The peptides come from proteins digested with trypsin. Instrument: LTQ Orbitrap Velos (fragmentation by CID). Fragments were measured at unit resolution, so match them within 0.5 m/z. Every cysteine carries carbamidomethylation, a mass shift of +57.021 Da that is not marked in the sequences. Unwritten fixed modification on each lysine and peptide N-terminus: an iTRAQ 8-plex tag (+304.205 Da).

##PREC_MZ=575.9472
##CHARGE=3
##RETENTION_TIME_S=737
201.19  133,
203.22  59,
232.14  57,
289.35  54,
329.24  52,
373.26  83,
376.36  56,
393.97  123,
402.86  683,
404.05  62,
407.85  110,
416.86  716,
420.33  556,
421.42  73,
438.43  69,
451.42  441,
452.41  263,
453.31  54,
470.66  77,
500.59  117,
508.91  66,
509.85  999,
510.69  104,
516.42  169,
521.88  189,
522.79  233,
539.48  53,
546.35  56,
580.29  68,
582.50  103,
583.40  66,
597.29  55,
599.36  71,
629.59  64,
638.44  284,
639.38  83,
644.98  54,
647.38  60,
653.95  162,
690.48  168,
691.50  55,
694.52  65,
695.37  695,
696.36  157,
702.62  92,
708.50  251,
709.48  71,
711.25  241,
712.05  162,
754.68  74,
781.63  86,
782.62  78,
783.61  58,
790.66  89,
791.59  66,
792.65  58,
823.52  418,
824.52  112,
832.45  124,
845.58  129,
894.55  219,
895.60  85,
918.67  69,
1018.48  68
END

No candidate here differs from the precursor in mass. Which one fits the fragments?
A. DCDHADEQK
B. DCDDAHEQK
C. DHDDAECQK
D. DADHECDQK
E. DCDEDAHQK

A - DCDHADEQK.

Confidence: near certain, 99%
Assigned peaks:
m/z 509.85: b6++
m/z 416.86: b4++
m/z 695.37: b3
m/z 420.33: b1
m/z 451.42: y1
m/z 823.52: y4
m/z 638.44: b8++
m/z 708.50: y3
m/z 894.55: y5
m/z 516.42: y6++
m/z 690.48: y3-H2O
m/z 653.95: y8++
m/z 696.36: b3 M+1
m/z 832.45: b4
m/z 824.52: y4 M+1
m/z 407.85: b4-H2O++
m/z 895.60: y5 M+1
m/z 421.42: b1 M+1
m/z 709.48: y3 M+1
m/z 580.29: b2
m/z 1018.48: b6